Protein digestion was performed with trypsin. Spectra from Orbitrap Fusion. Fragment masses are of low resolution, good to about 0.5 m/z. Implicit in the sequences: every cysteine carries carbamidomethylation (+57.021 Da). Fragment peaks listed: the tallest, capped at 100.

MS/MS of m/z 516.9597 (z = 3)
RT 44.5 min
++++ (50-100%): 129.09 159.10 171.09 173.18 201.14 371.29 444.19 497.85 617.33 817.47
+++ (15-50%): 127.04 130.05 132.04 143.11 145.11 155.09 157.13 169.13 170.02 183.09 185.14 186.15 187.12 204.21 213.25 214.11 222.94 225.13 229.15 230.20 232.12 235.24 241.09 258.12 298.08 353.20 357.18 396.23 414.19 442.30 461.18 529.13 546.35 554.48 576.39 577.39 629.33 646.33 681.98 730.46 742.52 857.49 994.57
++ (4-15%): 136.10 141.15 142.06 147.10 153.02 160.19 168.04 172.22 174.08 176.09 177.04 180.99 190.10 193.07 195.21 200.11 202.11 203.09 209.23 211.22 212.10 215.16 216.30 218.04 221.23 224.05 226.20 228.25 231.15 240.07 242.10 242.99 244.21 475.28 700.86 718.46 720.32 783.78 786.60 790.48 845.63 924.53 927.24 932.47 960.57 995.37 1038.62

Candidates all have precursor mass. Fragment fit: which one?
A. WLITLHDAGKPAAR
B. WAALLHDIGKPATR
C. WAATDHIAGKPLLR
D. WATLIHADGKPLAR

Option: B; peptide: WAALLHDIGKPATR.

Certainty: almost certain, 99%
Explained peaks:
- Imm-W, 159.10
- y4, 444.19
- y9^2, 497.85
- y7, 742.52
- y6, 629.33
- y8, 857.49
- b2, 258.12
- a2, 230.20
- y10^2, 554.48
- y1-H2O, 157.13
- y13^2, 681.98
- y9, 994.57
- y12^2, 646.33
- b4, 442.30
- a4, 414.19
- b2-H2O, 240.07